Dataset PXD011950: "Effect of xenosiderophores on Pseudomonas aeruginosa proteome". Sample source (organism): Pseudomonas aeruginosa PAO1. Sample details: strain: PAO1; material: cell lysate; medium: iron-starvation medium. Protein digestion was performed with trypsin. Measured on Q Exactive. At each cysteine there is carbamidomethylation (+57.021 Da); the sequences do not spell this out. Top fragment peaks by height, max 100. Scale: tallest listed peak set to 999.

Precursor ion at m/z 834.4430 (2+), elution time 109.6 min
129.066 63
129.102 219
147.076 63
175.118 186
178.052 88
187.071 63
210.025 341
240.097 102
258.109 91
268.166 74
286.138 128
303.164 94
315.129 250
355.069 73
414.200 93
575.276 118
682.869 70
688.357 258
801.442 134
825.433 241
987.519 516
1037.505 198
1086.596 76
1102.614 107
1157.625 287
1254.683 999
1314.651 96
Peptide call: VGEQPAVWLLDQQGK
ID confidence: 99%
Other possibilities: none close
PTMs: none | Chemical formula: C75H118N20O23 | Explained intensity: 74% | Bonds covered: 8 of 14 | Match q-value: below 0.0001
Labelled peaks: a2 129.102, GE internal 187.071, EQ-H2O internal 240.097, EQ internal 258.109, PAV internal 268.166, b3 286.138, GEQ internal 315.129, b4 414.200, y5 575.276, y12-H2O 2+ 682.869, y6 688.357, y7 801.442, precursor-H2O 2+ 825.433, y8 987.519, y9 1086.596, y10 1157.625, y11 1254.683